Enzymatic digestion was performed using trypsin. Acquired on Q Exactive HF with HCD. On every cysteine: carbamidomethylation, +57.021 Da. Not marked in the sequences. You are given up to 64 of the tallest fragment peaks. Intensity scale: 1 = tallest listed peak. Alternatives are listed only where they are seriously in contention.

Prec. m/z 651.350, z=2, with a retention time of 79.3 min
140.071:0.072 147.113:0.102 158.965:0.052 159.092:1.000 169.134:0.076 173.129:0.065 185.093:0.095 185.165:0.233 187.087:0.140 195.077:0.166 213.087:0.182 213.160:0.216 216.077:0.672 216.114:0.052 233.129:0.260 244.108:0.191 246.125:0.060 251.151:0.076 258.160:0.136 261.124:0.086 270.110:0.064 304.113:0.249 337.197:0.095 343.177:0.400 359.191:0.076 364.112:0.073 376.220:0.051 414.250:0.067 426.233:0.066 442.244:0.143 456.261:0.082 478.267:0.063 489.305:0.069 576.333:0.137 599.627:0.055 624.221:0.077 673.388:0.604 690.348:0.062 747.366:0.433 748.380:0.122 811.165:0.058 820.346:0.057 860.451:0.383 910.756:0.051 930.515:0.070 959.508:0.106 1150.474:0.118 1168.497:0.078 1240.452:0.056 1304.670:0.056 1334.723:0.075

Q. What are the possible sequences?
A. VGWVLGPDSLMK
Confidence: confident

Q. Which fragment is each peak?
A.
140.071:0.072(unassigned) 147.113:0.102(y1) 158.965:0.052(unassigned) 159.092:1.000(W immonium) 169.134:0.076(unassigned) 173.129:0.065(unassigned) 185.093:0.095(unassigned) 185.165:0.233(unassigned) 187.087:0.140(unassigned) 195.077:0.166(unassigned) 213.087:0.182(unassigned) 213.160:0.216(unassigned) 216.077:0.672(unassigned) 216.114:0.052(unassigned) 233.129:0.260(unassigned) 244.108:0.191(unassigned) 246.125:0.060(unassigned) 251.151:0.076(unassigned) 258.160:0.136(unassigned) 261.124:0.086(y2-17) 270.110:0.064(int(GPD)) 304.113:0.249(unassigned) 337.197:0.095(unassigned) 343.177:0.400(b3) 359.191:0.076(unassigned) 364.112:0.073(unassigned) 376.220:0.051(unassigned) 414.250:0.067(a4) 426.233:0.066(unassigned) 442.244:0.143(b4) 456.261:0.082(int(GWVL)) 478.267:0.063(y4) 489.305:0.069(unassigned) 576.333:0.137(unassigned) 599.627:0.055(unassigned) 624.221:0.077(unassigned) 673.388:0.604(unassigned) 690.348:0.062(y6) 747.366:0.433(y7) 748.380:0.122(unassigned) 811.165:0.058(unassigned) 820.346:0.057(unassigned) 860.451:0.383(y8) 910.756:0.051(unassigned) 930.515:0.070(unassigned) 959.508:0.106(y9) 1150.474:0.118(unassigned) 1168.497:0.078(unassigned) 1240.452:0.056(unassigned) 1304.670:0.056(unassigned) 1334.723:0.075(unassigned)

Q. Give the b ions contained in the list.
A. b3 and b4.

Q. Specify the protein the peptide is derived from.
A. Kynurenine aminotransferase 1 (KYAT1, A0AAA9TKC4), residues 271 to 282 (not unique: other genes encoding it, 1).

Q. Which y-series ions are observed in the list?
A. y1, y4, y6, y7, y8 and y9.